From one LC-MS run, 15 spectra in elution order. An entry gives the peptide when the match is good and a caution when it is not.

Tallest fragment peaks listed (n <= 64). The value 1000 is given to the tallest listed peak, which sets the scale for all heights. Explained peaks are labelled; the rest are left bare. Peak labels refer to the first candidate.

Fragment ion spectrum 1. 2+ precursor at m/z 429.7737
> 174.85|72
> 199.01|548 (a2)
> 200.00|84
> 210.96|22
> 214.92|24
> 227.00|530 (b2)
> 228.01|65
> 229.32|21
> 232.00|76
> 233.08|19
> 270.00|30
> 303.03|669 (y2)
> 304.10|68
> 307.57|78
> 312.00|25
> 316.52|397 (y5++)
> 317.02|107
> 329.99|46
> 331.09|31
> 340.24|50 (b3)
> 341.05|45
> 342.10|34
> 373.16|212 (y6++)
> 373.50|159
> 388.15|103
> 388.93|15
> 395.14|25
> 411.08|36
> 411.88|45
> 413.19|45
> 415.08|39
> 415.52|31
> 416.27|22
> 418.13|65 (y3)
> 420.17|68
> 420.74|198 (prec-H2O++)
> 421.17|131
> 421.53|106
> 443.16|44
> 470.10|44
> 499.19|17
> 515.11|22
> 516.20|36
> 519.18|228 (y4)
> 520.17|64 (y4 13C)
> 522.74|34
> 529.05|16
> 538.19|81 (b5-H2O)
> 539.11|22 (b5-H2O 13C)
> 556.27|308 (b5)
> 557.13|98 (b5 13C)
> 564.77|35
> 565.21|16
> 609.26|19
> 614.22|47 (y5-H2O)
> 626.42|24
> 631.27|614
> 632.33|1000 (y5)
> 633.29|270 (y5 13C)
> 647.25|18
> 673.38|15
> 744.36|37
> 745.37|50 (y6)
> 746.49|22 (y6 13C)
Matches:
- ILLTDKR [90%]

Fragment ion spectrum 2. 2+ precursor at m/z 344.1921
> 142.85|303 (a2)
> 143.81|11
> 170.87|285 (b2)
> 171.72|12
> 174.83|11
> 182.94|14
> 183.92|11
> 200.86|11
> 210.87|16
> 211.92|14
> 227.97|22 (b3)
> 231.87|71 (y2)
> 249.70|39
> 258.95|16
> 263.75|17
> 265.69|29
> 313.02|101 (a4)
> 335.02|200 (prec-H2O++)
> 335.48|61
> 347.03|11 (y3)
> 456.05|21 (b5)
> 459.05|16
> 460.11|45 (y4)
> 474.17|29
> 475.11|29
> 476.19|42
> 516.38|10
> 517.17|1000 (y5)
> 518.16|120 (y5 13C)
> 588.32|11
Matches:
- GIGLDGR [80%]

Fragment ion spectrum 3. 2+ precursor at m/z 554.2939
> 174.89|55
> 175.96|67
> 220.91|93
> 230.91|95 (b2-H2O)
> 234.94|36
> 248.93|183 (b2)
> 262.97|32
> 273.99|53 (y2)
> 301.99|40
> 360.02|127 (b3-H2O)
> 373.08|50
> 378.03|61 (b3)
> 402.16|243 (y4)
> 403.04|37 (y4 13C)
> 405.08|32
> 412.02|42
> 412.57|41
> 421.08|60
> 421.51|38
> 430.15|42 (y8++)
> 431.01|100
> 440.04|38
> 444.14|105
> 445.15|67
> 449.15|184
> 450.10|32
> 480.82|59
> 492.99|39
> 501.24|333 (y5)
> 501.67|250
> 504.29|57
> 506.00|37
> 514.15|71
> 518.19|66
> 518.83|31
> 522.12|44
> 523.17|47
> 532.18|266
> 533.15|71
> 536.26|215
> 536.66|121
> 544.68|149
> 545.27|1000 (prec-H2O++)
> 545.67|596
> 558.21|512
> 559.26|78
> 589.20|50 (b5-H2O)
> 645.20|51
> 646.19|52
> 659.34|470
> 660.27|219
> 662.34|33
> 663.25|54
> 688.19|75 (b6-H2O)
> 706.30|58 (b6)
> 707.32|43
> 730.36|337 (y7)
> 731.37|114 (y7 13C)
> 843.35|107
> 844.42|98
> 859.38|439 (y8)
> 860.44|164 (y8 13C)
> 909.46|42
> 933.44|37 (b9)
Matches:
- TFETQVAGVR [55%]

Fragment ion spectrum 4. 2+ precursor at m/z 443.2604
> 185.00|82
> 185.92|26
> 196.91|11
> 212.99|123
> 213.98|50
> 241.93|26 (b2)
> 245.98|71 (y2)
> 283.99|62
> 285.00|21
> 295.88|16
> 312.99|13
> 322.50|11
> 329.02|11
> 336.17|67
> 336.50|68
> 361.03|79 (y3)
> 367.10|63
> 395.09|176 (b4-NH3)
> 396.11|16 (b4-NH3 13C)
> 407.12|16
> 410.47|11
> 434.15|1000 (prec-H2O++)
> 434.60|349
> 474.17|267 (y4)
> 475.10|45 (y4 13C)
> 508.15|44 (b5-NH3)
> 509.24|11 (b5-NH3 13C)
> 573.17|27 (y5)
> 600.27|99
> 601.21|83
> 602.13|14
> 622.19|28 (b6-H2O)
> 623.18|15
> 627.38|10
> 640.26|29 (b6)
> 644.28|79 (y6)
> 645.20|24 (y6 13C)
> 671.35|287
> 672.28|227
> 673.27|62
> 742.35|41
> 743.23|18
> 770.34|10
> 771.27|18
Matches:
- QIAVIDAR [80%]

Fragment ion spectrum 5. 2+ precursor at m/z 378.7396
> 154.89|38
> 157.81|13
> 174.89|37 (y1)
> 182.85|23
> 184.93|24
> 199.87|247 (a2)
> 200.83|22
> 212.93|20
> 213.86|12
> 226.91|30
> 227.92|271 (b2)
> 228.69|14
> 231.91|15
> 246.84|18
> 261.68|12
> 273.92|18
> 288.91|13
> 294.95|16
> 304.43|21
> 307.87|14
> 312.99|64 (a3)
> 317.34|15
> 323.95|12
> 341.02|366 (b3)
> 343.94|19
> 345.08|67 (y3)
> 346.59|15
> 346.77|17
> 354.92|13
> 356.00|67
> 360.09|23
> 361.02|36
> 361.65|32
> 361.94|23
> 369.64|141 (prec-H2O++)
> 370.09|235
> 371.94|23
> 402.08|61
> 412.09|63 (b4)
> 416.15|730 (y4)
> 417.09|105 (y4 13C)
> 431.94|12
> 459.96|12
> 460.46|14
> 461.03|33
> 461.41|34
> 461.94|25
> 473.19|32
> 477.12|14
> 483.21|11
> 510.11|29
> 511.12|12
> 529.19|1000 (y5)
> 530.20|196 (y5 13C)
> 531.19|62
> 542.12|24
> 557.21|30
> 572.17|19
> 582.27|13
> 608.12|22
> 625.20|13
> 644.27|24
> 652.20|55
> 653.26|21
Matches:
- NLIAAVR [65%]

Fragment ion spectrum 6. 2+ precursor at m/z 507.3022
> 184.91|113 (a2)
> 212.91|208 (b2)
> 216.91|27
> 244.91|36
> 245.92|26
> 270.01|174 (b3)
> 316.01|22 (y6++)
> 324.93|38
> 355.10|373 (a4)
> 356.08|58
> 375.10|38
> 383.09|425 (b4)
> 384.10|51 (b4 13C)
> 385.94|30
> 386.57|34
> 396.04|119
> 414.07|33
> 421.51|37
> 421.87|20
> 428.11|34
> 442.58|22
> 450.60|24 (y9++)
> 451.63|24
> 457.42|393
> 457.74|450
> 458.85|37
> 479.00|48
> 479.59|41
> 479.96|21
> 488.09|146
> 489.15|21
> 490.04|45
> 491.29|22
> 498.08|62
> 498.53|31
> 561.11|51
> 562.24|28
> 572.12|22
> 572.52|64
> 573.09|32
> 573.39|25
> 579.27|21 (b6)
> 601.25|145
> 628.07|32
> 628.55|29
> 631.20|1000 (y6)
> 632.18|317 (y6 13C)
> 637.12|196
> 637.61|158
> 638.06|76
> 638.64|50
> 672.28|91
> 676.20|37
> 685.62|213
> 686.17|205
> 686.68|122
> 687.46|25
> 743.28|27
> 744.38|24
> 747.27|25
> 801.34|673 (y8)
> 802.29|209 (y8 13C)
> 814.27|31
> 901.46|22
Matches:
- LVGIPVSSNK [35%]
- IVGIPVSSNK [35%]

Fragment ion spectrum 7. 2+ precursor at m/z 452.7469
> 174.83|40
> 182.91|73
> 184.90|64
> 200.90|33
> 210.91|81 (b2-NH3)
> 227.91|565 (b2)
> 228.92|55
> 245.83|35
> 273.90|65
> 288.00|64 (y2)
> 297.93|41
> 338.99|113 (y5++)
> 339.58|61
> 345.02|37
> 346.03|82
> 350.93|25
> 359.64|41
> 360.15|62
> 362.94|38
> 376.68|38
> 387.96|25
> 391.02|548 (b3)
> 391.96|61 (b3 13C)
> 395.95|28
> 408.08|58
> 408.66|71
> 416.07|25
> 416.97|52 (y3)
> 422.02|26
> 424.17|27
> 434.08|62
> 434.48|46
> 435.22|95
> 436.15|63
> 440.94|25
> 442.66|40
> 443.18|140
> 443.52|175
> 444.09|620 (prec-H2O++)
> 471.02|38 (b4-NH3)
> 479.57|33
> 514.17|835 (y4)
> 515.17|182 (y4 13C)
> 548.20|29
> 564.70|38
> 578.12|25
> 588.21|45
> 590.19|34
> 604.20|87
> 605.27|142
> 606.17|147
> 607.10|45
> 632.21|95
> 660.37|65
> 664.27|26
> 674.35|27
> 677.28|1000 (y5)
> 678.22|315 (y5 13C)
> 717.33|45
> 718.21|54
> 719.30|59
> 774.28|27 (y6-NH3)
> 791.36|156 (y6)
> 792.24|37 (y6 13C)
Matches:
- INYPEIR [95%]

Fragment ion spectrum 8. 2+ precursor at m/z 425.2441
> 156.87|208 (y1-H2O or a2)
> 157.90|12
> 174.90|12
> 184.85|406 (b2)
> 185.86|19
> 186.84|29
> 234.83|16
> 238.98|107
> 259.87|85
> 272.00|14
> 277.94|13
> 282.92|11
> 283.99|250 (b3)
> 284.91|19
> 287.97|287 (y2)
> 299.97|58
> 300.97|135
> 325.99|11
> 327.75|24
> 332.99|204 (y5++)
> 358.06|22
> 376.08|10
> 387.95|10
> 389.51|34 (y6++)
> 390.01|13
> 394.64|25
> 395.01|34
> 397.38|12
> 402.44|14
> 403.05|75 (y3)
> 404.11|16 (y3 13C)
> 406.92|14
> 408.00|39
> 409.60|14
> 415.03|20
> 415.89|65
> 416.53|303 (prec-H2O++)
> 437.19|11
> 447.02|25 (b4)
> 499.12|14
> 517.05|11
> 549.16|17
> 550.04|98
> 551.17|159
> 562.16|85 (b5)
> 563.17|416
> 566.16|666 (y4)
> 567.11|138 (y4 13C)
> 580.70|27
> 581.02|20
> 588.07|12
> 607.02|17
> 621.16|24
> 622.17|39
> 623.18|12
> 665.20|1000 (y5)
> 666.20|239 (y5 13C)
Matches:
- ALVYDLR [90%]

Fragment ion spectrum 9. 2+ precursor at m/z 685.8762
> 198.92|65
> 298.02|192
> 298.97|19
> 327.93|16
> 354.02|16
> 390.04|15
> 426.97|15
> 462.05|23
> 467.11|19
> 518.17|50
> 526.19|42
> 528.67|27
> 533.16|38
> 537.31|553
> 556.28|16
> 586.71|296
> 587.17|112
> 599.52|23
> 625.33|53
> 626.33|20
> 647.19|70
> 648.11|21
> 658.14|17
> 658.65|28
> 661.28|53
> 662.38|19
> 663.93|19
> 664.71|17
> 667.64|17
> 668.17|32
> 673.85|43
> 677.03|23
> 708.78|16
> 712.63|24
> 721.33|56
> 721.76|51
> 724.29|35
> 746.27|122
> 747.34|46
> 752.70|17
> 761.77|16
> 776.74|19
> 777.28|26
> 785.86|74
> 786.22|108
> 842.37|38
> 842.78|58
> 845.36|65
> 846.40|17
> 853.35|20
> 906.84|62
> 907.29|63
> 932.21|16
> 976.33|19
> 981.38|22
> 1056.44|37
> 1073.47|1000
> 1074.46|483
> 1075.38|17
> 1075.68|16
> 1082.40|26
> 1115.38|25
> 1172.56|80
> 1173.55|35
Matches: unidentified

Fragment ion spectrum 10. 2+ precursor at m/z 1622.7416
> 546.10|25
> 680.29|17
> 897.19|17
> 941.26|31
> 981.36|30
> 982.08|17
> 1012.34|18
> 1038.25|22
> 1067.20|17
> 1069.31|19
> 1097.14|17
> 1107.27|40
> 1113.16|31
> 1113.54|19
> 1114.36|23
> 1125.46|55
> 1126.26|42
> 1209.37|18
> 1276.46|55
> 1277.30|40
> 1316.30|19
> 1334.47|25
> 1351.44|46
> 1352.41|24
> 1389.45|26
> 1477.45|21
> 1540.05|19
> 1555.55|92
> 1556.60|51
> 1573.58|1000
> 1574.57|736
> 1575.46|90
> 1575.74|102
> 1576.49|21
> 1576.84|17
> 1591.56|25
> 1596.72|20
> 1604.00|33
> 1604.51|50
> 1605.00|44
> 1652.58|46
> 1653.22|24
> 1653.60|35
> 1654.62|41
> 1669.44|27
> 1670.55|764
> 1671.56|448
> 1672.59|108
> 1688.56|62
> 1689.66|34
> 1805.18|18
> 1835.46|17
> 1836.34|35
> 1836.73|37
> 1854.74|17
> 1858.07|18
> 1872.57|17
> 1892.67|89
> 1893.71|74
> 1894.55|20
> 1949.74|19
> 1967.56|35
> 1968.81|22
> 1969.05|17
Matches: no reliable match

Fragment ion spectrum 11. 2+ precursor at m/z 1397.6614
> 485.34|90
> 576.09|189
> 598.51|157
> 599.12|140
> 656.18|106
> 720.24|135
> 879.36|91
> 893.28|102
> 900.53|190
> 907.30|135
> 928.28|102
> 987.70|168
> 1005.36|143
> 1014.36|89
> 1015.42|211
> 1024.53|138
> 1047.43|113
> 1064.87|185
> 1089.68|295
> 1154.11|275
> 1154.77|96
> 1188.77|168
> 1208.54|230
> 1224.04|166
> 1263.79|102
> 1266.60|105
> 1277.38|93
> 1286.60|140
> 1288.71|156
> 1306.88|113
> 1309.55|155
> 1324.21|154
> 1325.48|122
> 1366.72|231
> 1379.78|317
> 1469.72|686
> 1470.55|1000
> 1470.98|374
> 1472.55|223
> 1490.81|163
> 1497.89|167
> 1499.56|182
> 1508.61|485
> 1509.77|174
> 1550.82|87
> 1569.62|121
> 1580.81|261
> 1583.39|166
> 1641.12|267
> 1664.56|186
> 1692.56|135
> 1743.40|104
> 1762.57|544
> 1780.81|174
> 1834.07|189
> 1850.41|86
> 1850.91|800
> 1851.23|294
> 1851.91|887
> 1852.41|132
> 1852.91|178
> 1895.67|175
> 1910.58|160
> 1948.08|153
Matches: unidentified

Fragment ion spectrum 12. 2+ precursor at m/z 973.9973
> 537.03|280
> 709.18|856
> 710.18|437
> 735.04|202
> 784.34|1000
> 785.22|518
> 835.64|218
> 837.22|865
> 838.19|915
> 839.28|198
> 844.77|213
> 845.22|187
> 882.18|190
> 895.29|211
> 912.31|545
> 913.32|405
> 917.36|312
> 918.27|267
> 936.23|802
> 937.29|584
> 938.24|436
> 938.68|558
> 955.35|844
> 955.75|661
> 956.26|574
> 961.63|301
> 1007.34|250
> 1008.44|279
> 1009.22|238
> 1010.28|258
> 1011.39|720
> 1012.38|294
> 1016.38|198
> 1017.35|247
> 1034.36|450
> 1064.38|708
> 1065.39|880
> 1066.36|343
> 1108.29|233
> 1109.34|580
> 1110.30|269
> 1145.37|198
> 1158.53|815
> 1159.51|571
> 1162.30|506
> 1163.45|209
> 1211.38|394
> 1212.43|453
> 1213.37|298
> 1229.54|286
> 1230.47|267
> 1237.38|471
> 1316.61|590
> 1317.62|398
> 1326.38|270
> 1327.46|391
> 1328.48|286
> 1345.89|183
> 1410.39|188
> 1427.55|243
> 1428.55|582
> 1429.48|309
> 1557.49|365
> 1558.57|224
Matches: no confident match

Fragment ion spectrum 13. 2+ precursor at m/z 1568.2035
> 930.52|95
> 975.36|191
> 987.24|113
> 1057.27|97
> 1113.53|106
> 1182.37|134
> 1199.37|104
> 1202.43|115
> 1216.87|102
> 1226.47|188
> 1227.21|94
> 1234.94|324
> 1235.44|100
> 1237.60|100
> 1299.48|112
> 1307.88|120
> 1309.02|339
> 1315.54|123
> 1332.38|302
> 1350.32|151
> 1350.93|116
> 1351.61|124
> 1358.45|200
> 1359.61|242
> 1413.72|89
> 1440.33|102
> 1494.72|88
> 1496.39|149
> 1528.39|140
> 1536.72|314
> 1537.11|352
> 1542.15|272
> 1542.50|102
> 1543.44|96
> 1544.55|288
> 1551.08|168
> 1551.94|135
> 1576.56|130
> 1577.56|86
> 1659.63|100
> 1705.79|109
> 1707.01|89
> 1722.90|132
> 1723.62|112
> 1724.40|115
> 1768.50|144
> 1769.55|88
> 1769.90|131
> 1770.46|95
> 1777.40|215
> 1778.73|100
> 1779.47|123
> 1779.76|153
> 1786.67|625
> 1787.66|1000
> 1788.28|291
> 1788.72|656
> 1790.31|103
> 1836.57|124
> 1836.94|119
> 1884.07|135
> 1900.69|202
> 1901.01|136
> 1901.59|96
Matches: no confident match

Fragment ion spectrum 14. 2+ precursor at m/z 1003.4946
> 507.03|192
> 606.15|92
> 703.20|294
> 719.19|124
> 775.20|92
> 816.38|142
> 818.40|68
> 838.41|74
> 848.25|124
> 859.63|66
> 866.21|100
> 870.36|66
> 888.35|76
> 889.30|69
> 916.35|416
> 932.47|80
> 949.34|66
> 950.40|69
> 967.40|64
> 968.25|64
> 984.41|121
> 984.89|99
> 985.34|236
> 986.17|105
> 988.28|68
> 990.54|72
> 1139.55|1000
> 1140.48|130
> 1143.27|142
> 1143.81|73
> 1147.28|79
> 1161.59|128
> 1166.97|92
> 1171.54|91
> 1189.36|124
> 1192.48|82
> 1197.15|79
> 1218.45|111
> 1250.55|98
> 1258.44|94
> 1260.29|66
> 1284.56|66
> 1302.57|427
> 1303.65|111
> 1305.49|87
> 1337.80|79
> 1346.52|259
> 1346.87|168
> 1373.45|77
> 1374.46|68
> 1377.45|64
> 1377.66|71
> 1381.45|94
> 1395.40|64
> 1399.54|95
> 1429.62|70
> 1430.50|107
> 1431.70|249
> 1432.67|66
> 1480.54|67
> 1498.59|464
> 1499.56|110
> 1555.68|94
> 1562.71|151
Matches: no peptide assigned

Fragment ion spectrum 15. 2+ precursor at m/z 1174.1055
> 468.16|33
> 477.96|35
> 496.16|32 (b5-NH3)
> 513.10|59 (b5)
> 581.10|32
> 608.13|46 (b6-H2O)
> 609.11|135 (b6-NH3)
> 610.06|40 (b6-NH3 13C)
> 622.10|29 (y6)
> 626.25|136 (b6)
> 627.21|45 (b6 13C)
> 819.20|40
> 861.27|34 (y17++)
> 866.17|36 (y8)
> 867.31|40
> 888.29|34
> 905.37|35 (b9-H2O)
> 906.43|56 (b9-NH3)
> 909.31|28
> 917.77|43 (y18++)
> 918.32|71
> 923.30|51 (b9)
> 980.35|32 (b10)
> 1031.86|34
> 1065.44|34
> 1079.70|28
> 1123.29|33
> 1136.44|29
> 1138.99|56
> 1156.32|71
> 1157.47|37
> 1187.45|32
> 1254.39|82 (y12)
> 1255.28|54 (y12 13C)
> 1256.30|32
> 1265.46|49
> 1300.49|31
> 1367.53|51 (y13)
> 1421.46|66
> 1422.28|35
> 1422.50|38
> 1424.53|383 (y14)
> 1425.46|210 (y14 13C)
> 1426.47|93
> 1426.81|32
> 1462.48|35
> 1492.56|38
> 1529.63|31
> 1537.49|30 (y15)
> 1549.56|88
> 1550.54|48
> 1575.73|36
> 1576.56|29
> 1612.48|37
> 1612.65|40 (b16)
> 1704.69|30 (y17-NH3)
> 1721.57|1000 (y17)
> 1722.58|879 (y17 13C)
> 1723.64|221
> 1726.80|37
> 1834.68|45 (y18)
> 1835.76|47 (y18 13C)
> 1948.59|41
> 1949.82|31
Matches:
- TAILNIPSIGIMDAAMIMEASGK [55%]
- TAILNIPSIGIMDAAMIM[+15.9949]EAAGK [40%]

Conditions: Sample source (organism): Rhizobium cf. leguminosarum. The sample: material: whole cell lysate; treatment: sulfoquinovose. Proteins were cut into peptides with trypsin. Acquisition: CID on LTQ Orbitrap Elite. Low-resolution MS/MS; allow 0.5 m/z on fragment masses.